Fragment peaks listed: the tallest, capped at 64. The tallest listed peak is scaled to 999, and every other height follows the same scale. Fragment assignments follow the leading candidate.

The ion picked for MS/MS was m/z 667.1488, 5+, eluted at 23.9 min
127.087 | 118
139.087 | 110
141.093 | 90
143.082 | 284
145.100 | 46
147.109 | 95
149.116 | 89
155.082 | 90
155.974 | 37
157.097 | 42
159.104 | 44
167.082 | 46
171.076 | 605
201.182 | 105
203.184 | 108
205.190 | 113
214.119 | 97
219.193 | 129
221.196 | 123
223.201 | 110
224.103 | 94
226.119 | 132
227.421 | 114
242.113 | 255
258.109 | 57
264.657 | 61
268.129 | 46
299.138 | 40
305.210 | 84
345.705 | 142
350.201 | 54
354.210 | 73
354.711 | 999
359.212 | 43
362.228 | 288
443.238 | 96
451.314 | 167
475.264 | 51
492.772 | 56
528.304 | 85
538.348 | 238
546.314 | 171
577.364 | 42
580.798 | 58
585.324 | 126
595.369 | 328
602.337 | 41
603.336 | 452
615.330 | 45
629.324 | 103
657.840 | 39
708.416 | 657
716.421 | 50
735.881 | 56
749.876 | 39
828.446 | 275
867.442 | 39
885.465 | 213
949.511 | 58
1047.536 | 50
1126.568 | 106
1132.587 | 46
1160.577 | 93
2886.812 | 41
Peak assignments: [(451.314, "y1"), (538.348, "y2"), (595.369, "y3"), (708.416, "y4"), (354.711, "y4^2"), (949.511, "y7"), (475.264, "y7^2"), (362.228, "b1"), (546.314, "b3"), (603.336, "b4"), (828.446, "b6"), (885.465, "b7"), (1126.568, "b10"), (577.364, "y3-H2O"), (345.705, "y4-H2O^2"), (528.304, "b3-H2O"), (585.324, "b4-H2O"), (127.087, "internal GP-CO"), (143.082, "internal P[Oxidation]G-CO"), (155.082, "internal GP"), (171.076, "internal P[Oxidation]G"), (224.103, "internal PSG-H2O"), (226.119, "internal PQ"), (242.113, "internal PSG"), (258.109, "internal P[Oxidation]GS"), (268.129, "internal GPP[Oxidation]"), (716.421, "internal P[Oxidation]GP[Oxidation]K[iTRAQ8plex]"), (305.210, "whole tag")]
Best match: [iTRAQ8plex]-GPSGPQGPSGPP[Oxidation]GP[Oxidation]K[iTRAQ8plex]GNSGEP[Oxidation]GAP[Oxidation]GSK[iTRAQ8plex]
Estimated confidence: very weak
Close rivals: [iTRAQ8plex]-GPSGPQGPSGP[Oxidation]P[Oxidation]GPK[iTRAQ8plex]GNSGEP[Oxidation]GAP[Oxidation]GSK[iTRAQ8plex] (very weak)
Positional isomers that this scan does not fully resolve.
Observed mass: 3330.708 Da

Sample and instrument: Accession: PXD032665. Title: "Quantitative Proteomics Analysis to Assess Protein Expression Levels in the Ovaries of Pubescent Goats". Biological source: Capra hircus. Sample details: strain: Anhui white goat; material: ovary; itraq mix: prepubertal and pubertal ovaries. The proteins underwent trypsin digestion. Acquisition instrument: Q Exactive HF.